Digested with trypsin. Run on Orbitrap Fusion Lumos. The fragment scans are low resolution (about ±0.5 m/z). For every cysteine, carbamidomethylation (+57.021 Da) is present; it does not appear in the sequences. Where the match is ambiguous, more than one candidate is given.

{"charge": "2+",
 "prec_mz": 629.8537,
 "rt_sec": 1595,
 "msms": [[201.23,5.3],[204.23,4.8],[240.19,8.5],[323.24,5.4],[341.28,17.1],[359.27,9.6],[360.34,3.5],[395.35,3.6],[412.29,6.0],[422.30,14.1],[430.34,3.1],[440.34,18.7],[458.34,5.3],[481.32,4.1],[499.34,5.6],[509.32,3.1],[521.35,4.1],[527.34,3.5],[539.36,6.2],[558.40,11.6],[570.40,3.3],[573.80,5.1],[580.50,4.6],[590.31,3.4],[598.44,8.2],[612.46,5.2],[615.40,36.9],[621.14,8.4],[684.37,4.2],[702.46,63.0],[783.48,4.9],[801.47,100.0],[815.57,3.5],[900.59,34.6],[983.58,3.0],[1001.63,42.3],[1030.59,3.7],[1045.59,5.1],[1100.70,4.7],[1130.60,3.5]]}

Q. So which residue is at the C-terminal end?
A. That is lysine (K).

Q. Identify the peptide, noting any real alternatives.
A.
#1 GTVTVVSGPTGVGK 0.99

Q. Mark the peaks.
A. y9+ = 801.47; y8+ = 702.46; y11+ = 1001.63; y7+ = 615.40; y10+ = 900.59; b5-H2O+ = 440.34; b4-H2O+ = 341.28; y6+ = 558.40; b4+ = 359.27; b3-H2O+ = 240.19; prec-H2O++ = 621.14; y7-NH3+ = 598.44; b6-H2O+ = 539.36; b5+ = 458.34; y9-H2O+ = 783.48; y2+ = 204.23; y12+ = 1100.70; a5+ = 430.34; y11-H2O+ = 983.58

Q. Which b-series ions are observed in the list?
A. b4 and b5.